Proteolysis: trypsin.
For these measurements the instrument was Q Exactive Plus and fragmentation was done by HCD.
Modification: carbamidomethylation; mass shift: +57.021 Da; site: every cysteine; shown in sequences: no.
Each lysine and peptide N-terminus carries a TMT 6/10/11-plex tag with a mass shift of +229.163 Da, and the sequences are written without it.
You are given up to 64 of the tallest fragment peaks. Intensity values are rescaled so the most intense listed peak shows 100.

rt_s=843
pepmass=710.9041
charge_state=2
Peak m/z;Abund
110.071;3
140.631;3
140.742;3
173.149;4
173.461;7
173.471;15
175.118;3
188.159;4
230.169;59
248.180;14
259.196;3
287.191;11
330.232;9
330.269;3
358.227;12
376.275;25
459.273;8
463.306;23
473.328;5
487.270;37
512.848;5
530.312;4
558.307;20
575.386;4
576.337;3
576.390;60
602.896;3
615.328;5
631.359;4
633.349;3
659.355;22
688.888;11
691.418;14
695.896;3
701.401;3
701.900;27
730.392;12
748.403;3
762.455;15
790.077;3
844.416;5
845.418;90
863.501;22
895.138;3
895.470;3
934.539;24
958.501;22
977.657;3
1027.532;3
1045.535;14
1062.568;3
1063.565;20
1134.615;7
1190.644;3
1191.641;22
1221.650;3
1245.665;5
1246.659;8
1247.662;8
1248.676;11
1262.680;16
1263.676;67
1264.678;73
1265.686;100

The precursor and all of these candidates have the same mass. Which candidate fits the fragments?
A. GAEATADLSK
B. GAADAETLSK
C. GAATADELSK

Option A.

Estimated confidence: confident, 99%
Annotated peaks: y1 = 376.275 | y2 = 463.306 | y3 = 576.390 | y4 = 691.418 | y5 = 762.455 | y6 = 863.501 | y7 = 934.539 | y9 = 1134.615 | b1 = 287.191 | b2 = 358.227 | b3 = 487.270 | b4 = 558.307 | b5 = 659.355 | b6 = 730.392 | b7 = 845.418 | b8 = 958.501 | b9 = 1045.535 | b9-H2O = 1027.532 | a1 = 259.196 | a2 = 330.232 | a3 = 459.273 | a4 = 530.312 | a5 = 631.359 | p-H2O^2 = 701.900 | cleaved tag = 230.169